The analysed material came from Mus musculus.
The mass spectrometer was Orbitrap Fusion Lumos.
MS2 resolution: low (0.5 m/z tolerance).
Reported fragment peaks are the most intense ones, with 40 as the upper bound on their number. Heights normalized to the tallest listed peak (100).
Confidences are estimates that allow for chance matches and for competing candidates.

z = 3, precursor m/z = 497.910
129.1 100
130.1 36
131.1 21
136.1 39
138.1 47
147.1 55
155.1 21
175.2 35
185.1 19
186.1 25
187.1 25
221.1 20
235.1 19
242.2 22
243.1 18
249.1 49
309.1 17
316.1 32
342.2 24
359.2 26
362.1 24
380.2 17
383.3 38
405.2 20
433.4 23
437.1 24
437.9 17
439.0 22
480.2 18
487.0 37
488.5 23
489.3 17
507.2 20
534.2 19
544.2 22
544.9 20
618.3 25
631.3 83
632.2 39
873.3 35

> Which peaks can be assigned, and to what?
y1 at 175.2, y4 at 534.2, y5 at 631.3, y5 2+ at 316.1, y6 2+ at 380.2, y8 at 873.3, y8 2+ at 437.1, y9 2+ at 487.0, b10 2+ at 480.2, y3 or b4 at 405.2, y10 2+ or b11 2+ at 544.2, y5 13C at 632.2

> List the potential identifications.
  ASM[Oxidation]VDVGGKPETER: 99%

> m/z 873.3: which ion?
At m/z 873.3: y8, corresponding to the last 8 residues (GGKPETER), charge 1+.

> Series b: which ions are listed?
b10.

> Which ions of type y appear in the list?
y1, y4, y5, y6, y8 and y9.

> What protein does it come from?
Molybdenum cofactor biosynthesis protein 1 (Mocs1, Q5RKZ7), residues 491 to 504.